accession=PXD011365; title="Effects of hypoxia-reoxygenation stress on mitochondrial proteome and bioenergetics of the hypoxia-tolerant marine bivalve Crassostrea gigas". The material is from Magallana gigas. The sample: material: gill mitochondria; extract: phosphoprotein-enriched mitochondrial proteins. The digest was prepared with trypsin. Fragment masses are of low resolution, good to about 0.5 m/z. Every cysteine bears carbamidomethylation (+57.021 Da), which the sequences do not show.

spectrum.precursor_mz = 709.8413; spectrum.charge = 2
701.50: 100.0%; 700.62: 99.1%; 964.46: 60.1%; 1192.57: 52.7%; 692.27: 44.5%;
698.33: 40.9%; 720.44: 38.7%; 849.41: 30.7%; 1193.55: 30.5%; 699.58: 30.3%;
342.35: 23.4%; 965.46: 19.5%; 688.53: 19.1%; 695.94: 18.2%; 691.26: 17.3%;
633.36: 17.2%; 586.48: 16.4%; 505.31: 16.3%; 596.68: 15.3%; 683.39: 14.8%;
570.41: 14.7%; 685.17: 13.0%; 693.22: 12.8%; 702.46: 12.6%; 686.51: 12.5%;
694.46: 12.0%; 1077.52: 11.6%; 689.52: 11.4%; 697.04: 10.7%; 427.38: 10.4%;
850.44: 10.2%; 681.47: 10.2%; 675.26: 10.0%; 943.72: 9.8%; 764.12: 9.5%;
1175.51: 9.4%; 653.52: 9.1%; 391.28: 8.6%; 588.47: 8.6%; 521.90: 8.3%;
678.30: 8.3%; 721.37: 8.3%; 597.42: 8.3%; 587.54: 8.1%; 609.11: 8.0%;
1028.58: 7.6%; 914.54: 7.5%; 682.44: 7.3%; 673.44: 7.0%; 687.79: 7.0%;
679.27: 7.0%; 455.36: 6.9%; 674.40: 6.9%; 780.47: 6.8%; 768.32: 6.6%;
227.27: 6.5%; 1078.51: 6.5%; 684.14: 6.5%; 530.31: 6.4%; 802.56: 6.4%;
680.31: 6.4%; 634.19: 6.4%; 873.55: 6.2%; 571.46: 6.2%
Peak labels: 391.28 y3 +SER; 505.31 y4 +N; 633.36 y5 +Q; 720.44 y6 +S; 849.41 y7 +E; 964.46 y8 +D; 1077.52 y9 +I; 1192.57 y10 +D; 653.52 y11 2+ +I; 227.27 b2 +LI; 342.35 b3 +D; 455.36 b4 +I; 570.41 b5 +D; 699.58 b6 +E; 914.54 b8 +SQ; 1028.58 b9 +N; 530.31 y9-H2O 2+; 1175.51 y10-NH3; 681.47 b6-H2O; 768.32 b7-H2O; 427.38 a4; 700.62 precursor-H2O 2+; 571.46 b5 M+1; 634.19 y5 M+1; 721.37 y6 M+1; 850.44 y7 M+1; 965.46 y8 M+1; 1078.51 y9 M+1; 1193.55 y10 M+1
Peptide call: LIDIDESQNSER, 0.99
Formula: C57H95N17O25; Precursor error: -0.3 ppm; Explained intensity: 52%; Bonds covered: 9 of 11; Stretches of unproven order: S10-R12